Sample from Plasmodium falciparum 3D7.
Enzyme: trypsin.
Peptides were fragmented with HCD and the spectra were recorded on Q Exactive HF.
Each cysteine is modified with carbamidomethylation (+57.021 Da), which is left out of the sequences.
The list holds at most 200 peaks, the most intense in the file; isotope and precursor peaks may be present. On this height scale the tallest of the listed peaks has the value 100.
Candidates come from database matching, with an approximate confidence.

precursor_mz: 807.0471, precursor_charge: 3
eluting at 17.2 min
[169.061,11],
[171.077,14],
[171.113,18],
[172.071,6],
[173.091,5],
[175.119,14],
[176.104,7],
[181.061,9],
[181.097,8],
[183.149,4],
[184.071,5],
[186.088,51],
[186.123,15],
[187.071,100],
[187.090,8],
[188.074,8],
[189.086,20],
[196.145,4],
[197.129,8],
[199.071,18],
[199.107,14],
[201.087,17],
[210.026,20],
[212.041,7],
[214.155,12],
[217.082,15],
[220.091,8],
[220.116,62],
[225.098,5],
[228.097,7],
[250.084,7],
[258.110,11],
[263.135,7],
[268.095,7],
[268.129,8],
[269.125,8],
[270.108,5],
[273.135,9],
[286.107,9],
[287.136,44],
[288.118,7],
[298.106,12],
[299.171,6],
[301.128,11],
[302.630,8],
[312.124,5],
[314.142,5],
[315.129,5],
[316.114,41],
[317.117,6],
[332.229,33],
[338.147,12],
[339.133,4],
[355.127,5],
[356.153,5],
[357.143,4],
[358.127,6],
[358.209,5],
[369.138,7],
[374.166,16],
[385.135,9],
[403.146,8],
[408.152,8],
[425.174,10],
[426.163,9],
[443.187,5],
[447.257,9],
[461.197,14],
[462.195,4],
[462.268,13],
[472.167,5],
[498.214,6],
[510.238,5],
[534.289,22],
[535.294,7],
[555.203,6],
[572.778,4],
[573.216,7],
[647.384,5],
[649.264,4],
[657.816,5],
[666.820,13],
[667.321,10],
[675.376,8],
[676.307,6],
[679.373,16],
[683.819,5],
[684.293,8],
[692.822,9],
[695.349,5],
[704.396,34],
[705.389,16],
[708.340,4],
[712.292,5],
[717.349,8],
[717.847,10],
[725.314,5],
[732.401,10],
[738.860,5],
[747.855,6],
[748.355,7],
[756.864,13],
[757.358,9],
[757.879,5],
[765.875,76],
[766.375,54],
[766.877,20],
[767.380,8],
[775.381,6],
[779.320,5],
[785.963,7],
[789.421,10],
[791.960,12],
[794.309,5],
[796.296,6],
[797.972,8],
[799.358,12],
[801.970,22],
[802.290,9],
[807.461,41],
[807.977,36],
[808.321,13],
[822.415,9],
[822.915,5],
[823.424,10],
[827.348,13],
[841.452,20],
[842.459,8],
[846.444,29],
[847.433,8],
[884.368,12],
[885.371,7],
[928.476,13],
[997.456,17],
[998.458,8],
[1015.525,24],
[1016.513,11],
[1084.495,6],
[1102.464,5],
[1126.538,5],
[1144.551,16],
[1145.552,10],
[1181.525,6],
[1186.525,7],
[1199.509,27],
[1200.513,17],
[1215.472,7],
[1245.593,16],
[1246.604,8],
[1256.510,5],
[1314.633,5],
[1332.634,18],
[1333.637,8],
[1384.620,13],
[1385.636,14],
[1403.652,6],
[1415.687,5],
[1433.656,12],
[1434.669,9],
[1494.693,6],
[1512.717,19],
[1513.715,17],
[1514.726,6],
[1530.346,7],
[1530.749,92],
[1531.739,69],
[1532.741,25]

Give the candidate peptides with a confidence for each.
DAESSTGQIPTSTESSHGISDGKK (secure)

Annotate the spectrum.
332.229 → y3 +GKK
447.257 → y4 +D
534.289 → y5 +S
704.396 → y7 +GI
841.452 → y8 +H
928.476 → y9 +S
1015.525 → y10 +S
1144.551 → y11 +E
572.778 → y11++
1245.593 → y12 +T
1332.634 → y13 +S
666.820 → y13++
717.349 → y14++ +T
1530.749 → y15 +P
765.875 → y15++
822.415 → y16++ +I
187.071 → b2 +DA
316.114 → b3 +E
403.146 → b4 +S
1126.538 → y11-H2O
1314.633 → y13-H2O
657.816 → y13-H2O++
1415.687 → y14-H2O
708.340 → y14-H2O++
1512.717 → y15-H2O
756.864 → y15-H2O++
169.061 → b2-H2O
298.106 → b3-H2O
385.135 → b4-H2O
472.167 → b5-H2O
573.216 → b6-H2O
288.118 → a3
269.125 → internal-TGQ-H2O
287.136 → internal-TGQ
299.171 → internal-GQI
374.166 → internal-STGQ
188.074 → b2 isotope
317.117 → b3 isotope
535.294 → y5 isotope
667.321 → y13++ isotope
717.847 → y14++ isotope
757.358 → y15-H2O++ isotope
766.375 → y15++ isotope
766.877 → y15++ 2nd isotope
767.380 → y15++ 3rd isotope
822.915 → y16++ isotope
842.459 → y8 isotope
1145.552 → y11 isotope
1246.604 → y12 isotope
1333.637 → y13 isotope
1513.715 → y15-H2O isotope
1514.726 → y15-H2O 2nd isotope
1531.739 → y15 isotope
1532.741 → y15 2nd isotope

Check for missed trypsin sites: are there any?
The missed-cleavage count is 1, with no cut after K23.

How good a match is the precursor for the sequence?
Since the calculated m/z is 807.0455, the error works out to +2.0 ppm.